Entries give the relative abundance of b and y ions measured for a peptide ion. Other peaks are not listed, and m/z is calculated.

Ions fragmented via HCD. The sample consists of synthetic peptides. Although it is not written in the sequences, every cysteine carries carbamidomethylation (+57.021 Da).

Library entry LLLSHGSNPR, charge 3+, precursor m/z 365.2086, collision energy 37
175.1190 = 10 = y1;
227.1754 = 6 = b2;
272.1717 = 14 = y2;
334.1672 = 46 = y6++;
377.6832 = 10 = y7++;
386.2146 = 3 = y3;
434.2252 = 2 = y8++;
473.2467 = 13 = y4;
530.2681 = 100 = y5;
667.3270 = 14 = y6;
754.3591 = 16 = y7;
867.4431 = 2 = y8

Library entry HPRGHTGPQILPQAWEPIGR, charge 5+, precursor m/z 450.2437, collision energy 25
175.1190 = 7 = y1;
221.6423 = 21 = y4++;
232.1404 = 11 = y2;
323.4985 = 13 = b9+++;
345.2245 = 9 = y3;
361.1932 = 4 = b10+++;
379.2032 = 5 = y6++;
442.2773 = 80 = y4;
484.7441 = 88 = b9++;
497.6040 = 4 = b14+++;
527.2775 = 64 = y9++;
541.2861 = 100 = b10++;
571.3198 = 16 = y5;
583.8195 = 8 = y10++;
585.3004 = 3 = b5;
597.8282 = 40 = b11++;
710.3839 = 17 = b13++;
745.9024 = 20 = b14++;
757.3992 = 9 = y6;
828.4363 = 17 = y7;
956.4948 = 4 = y8

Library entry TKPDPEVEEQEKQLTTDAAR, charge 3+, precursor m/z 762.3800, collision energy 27
175.1190 = 1 = y1;
230.1499 = 24 = b2;
246.1561 = 1 = y2;
317.1932 = 4 = y3;
442.2296 = 5 = b4;
502.2802 = 1 = y9++;
533.2678 = 1 = y5;
634.3155 = 4 = y6;
695.3521 = 2 = y12++;
705.8410 = 1 = b12++;
747.3995 = 3 = y7;
759.8734 = 1 = y13++;
767.3934 = 1 = b7;
769.8703 = 1 = b13++;
809.4076 = 2 = y14++;
875.4581 = 4 = y8;
922.4553 = 35 = y16++;
979.9687 = 3 = y17++;
984.9734 = 1 = b17++;
1003.5531 = 1 = y9;
1020.4920 = 2 = b18++;
1025.4786 = 1 = b9;
1028.4951 = 100 = y18++;
1132.5957 = 1 = y10;
1153.5371 = 1 = b10;
1260.6543 = 1 = y11;
1282.5797 = 1 = b11

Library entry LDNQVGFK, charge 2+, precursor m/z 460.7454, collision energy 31
147.1128 = 46 = y1;
229.1183 = 29 = b2;
294.1812 = 9 = y2;
351.2027 = 39 = y3;
450.2711 = 21 = y4;
578.3297 = 8 = y5;
692.3726 = 57 = y6;
807.3995 = 100 = y7

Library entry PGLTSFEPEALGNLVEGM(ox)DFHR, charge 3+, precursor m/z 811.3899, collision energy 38
155.0815 = 100 = b2;
175.1190 = 73 = y1;
268.1656 = 55 = b3;
312.1779 = 26 = y2;
369.2133 = 38 = b4;
389.6687 = 5 = y6++;
454.1900 = 5 = y7++;
456.2453 = 20 = b5;
459.2463 = 79 = y3;
503.7242 = 7 = y8++;
560.2662 = 6 = y9++;
574.2732 = 25 = y4;
603.3137 = 15 = b6;
721.3086 = 5 = y5;
732.3563 = 99 = b7;
778.3301 = 46 = y6;
850.9067 = 5 = y15++;
907.3727 = 82 = y7;
958.4517 = 35 = b9;
1006.4411 = 50 = y8;
1029.4888 = 45 = b10;
1119.5251 = 11 = y9;
1142.5729 = 9 = b11;
1199.5942 = 9 = b12;
1233.5681 = 6 = y10;
1290.5896 = 16 = y11;
1313.6372 = 14 = b13

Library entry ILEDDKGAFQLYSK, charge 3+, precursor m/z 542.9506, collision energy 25
147.1128 = 1 = y1;
227.1754 = 26 = b2;
234.1448 = 4 = y2;
255.6497 = 1 = y4++;
319.6790 = 1 = y5++;
356.2180 = 1 = b3;
357.6871 = 1 = b6++;
386.1978 = 1 = b7++;
393.2133 = 1 = y6++;
397.2082 = 3 = y3;
421.7163 = 1 = b8++;
457.2425 = 1 = y8++;
471.2449 = 1 = b4;
495.2505 = 1 = b9++;
510.2922 = 3 = y4;
521.2900 = 3 = y9++;
559.2798 = 1 = b10++;
578.8035 = 9 = y10++;
586.2719 = 1 = b5;
615.8219 = 1 = b11++;
636.3170 = 13 = y11++;
638.3508 = 2 = y5;
697.3535 = 1 = b12++;
700.8383 = 100 = y12++;
714.3668 = 1 = b6;
757.3803 = 50 = y13++;
771.3883 = 1 = b7;
785.4192 = 2 = y6;
842.4254 = 1 = b8;
856.4564 = 1 = y7;
913.4778 = 3 = y8;
989.4938 = 1 = b9;
1041.5728 = 1 = y9;
1117.5524 = 1 = b10;
1156.5997 = 1 = y10;
1230.6365 = 1 = b11;
1271.6266 = 1 = y11

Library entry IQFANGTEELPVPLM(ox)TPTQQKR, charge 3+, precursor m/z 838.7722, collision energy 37
175.1190 = 28 = y1;
242.1499 = 100 = b2;
303.2139 = 7 = y2;
379.2194 = 8 = y6++;
389.2183 = 21 = b3;
431.2725 = 8 = y3;
503.2609 = 6 = y8++;
559.3311 = 6 = y4;
559.8030 = 4 = y9++;
608.3293 = 50 = y10++;
631.3198 = 3 = b6;
657.8635 = 3 = y11++;
660.3787 = 6 = y5;
706.3900 = 6 = y12++;
757.4315 = 94 = y6;
858.4792 = 47 = y7;
861.4101 = 3 = b8;
990.4527 = 8 = b9;
1005.5146 = 23 = y8;
1118.5986 = 10 = y9;
1215.6514 = 63 = y10;
1299.6580 = 3 = b12;
1314.7198 = 3 = y11;
1411.7726 = 29 = y12

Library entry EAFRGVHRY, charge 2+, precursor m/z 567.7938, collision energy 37
182.0812 = 49 = y1;
201.0870 = 28 = b2;
316.1692 = 18 = y5++;
338.1823 = 23 = y2;
399.2063 = 23 = b7++;
475.2412 = 80 = y3;
477.2568 = 75 = b8++;
503.2725 = 38 = y8++;
504.2565 = 22 = b4;
631.3311 = 100 = y5;
660.3464 = 50 = b6;
797.4053 = 87 = b7

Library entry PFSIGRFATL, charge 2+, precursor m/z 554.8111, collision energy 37
132.1019 = 5 = y1;
233.1496 = 5 = y2;
245.1284 = 17 = b2;
304.1818 = 1 = y5++;
304.1867 = 1 = y3;
329.6872 = 1 = b6++;
332.1605 = 10 = b3;
403.2214 = 1 = b7++;
438.7400 = 1 = b8++;
451.2551 = 1 = y4;
489.2638 = 1 = b9++;
607.3562 = 2 = y5;
658.3671 = 2 = b6;
664.3777 = 25 = y6;
777.4617 = 18 = y7;
805.4355 = 1 = b7;
864.4938 = 100 = y8;
876.4727 = 2 = b8;
977.5203 = 1 = b9;
1011.5622 = 60 = y9